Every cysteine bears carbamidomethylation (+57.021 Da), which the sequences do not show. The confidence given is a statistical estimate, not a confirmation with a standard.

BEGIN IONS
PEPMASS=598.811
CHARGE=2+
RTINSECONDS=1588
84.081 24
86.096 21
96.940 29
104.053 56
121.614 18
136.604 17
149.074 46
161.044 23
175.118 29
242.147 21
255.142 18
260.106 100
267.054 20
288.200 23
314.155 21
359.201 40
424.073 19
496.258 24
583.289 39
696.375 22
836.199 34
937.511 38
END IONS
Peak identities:
* 260.106 = b2
* 104.053 = imm M
* 359.201 = y3
* 583.289 = y5
* 937.511 = y8
* 175.118 = y1
* 496.258 = y4
* 696.375 = y6
* 86.096 = imm L/I
* 242.147 = int. QI
Proposed sequence: MQIQLSHPSR
Match confidence: 99%
Next best: none
Modified residues: none | Molecular formula: C50H85N17O15S | Calculated monoisotopic mass: 1195.6132 Da | Cleavages seen: 6 of 9 | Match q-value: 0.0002 | Species: Nitrospira moscoviensis

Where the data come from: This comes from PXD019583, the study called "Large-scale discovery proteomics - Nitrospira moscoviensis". Species sampled: Nitrospira moscoviensis. Recorded for this sample: run type: fraction series; strain: M-1; genome: NZ_CP011801.1; material: cells; medium: NOB mineral salts medium with nitrite; setting: membrane bioreactor, steady state; extract: soluble protein fraction, high pH reversed-phase fractionated; fraction: high pH fraction 5. Peptides were produced with trypsin as the protease. Acquisition instrument: Q Exactive.